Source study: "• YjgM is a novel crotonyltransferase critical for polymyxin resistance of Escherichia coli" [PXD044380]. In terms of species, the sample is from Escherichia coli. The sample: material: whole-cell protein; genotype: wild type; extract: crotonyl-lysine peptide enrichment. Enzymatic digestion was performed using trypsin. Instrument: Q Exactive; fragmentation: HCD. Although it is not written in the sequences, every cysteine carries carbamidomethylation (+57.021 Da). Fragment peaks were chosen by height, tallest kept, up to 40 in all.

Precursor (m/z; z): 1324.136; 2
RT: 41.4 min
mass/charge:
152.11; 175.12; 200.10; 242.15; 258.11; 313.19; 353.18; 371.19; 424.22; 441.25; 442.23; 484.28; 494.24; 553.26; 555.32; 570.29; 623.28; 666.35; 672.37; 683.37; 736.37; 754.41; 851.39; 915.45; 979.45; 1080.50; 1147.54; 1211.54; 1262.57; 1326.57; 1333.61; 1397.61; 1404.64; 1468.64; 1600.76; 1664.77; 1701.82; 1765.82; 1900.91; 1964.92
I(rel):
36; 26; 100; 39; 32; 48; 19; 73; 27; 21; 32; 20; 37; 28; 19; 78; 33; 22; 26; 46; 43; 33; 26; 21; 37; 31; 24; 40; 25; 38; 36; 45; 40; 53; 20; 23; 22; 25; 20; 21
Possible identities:
#1 AQLQEIAQTK(cr)AADMTGADIEAM(ox)TR (confident)
Chemical formula: C109H183N31O41S2; Calculated monoisotopic mass: 2646.2629 Da; Matched intensity: 96%; Bonds covered: 19 of 23; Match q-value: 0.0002; Taxon: Escherichia coli; Residues the ladder does not order: A1-Q2, G16-A17, A21-T23
Annotated peaks: 200.10: b2+, 570.29: b5+, 371.19: int LQE, 1468.64: y14+, 313.19: b3+, 683.37: b6+, 1397.61: y13+, 736.37: y6+, 1211.54: y11+, 1404.64: y14-CH4SO+, 242.15: int QL, 1326.57: y12+, 494.24: y4+, 979.45: y9+, 1333.61: y13-CH4SO+, 754.41: b7+, 623.28: y5+, 258.11: int QE, 442.23: int QEIA, 1080.50: y10+, 553.26: b5-NH3+, 424.22: b4-NH3+, 851.39: y7+, 672.37: y6-CH4SO+, 175.12: y1+, 1262.57: y12-CH4SO+, 1765.82: y16+, 1147.54: y11-CH4SO+, 1664.77: y15+, 1701.82: y16-CH4SO+, 666.35: b6-NH3+, 1964.92: y18+, 441.25: b4+, 915.45: y9-CH4SO+, 1600.76: y15-CH4SO+, 1900.91: y18-CH4SO+, 484.28: int LQEI, 353.18: int LQE-H2O